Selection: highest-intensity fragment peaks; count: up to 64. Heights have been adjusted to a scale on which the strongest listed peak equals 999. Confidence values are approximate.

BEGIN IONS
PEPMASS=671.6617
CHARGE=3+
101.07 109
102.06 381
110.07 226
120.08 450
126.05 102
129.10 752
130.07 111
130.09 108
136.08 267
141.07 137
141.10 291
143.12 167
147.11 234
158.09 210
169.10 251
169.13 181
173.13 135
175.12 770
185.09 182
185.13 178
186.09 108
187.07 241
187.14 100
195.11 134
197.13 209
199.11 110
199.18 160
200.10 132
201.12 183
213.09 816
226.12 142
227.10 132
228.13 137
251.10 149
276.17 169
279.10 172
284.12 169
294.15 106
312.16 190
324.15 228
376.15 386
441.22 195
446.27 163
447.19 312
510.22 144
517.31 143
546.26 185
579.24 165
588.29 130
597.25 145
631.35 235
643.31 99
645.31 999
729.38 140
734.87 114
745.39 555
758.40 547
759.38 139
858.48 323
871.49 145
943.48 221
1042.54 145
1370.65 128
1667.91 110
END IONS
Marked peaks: 175.12 [y1+]; 441.22 [y3+]; 588.29 [y4+]; 645.31 [y5+]; 758.40 [y6+]; 871.49 [y7+]; 197.13 [b2+]; 312.16 [b3+]; 546.26 [b5+]; 643.31 [b6+]; 158.09 [y1-NH3+]; 294.15 [b3-H2O+]; 169.13 [a2+]; 284.12 [internal PEG]; 324.15 [internal PPE]; 376.15 [internal PDY]; 510.22 [internal PPEGE]; 597.25 [internal PPEGES]; 102.06 [immonium E]; 110.07 [immonium H]; 120.08 [immonium F]; 136.08 [immonium Y]
Candidate peptides:
#1 VPDYAPPEGESLLGFHER, 99%
Modified residues: none
Calculated monoisotopic mass: 2011.9640 Da
Bonds covered: 10 of 17
Source protein: Histidine phosphatase family protein (pgam2, Q0KEC8)
Organism: Cupriavidus necator

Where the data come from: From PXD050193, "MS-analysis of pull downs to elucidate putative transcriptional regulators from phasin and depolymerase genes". The sample was prepared from Cupriavidus necator H16. Promoter pull-down assays with crude protein extracts of a Ralstonia eutropha (Cupriavidus necator) H16-derived PHA copolymer-producing strain were used to find putative transcriptional regulators of the phasin gene phaP1 and the depolymerase genes phaZ3 and phaZ5. Extracts came from the growth phase (24 h, basal PHA) and the PHA-accumulation phase (72 h) on canola oil. Sample conditions: strain: Re2058/pCB113 (derived from H16); material: promoter pull-down eluate from crude protein extract; medium: mineral salts medium with canola oil and urea; treatment: promoter DNA pull-down. Cleavage enzyme: trypsin. Measured on Q Exactive HF. Multiply charged fragments may be listed at their singly charged m/z, since the data were charge-deconvoluted.